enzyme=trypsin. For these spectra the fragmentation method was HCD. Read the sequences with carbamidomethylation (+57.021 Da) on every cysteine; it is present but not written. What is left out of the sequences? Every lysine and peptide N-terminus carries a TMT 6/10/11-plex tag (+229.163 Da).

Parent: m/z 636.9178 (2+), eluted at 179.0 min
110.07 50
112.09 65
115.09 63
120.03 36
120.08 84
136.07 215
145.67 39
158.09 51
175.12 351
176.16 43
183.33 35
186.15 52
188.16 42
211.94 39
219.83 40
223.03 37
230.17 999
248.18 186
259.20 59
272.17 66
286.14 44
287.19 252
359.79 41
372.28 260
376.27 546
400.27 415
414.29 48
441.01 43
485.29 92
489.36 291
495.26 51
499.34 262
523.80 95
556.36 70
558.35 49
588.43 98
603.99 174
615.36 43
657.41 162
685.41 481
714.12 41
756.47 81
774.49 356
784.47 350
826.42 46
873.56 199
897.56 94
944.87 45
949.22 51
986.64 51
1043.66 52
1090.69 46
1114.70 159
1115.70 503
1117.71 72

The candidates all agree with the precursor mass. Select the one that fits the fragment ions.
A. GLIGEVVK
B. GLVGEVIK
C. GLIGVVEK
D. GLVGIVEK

B, namely GLVGEVIK. b and y ions that find a matching peak: 6 for A, 13 for B, 6 for C and 9 for D.

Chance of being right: 99%
Ion assignments: [(230.17, "whole tag"), (376.27, "y1"), (685.41, "b5"), (400.27, "b2"), (774.49, "y5"), (784.47, "b6"), (489.36, "y2"), (499.34, "b3"), (372.28, "a2"), (287.19, "b1"), (873.56, "y6"), (657.41, "a5"), (588.43, "y3"), (897.56, "b7"), (756.47, "y5-H2O"), (556.36, "b4"), (259.20, "a1"), (986.64, "y7"), (286.14, "internal VGE")]